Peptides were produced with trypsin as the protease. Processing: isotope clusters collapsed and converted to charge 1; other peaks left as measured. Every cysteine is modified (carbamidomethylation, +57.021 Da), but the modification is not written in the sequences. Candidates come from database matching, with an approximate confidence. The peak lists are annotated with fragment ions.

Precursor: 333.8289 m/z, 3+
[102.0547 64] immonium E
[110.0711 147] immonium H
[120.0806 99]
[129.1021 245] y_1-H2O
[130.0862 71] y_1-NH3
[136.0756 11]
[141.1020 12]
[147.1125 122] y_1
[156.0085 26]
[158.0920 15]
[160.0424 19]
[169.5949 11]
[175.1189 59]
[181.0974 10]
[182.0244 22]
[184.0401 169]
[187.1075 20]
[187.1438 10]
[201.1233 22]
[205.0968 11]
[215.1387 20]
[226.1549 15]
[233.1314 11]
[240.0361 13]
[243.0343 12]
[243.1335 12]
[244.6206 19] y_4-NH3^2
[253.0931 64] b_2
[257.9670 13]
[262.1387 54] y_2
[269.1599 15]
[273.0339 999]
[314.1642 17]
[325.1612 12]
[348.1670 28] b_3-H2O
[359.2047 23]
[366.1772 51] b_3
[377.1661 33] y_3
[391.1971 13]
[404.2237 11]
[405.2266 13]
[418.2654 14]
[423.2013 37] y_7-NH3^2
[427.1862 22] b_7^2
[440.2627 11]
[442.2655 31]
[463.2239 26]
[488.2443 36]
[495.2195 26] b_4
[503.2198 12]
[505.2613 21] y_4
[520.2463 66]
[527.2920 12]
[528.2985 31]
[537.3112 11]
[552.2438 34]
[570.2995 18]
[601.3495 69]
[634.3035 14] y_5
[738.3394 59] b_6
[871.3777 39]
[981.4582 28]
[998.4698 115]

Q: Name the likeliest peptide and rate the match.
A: HDIEKDDK (99%)

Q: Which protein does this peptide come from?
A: THO complex subunit 2 (LOC104212507, A0A1U7UVN6, Nicotiana sylvestris), residues 1373 to 1380; number of other genes with the same peptide: 2.

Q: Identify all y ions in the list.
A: y1, y2, y3, y4 and y5.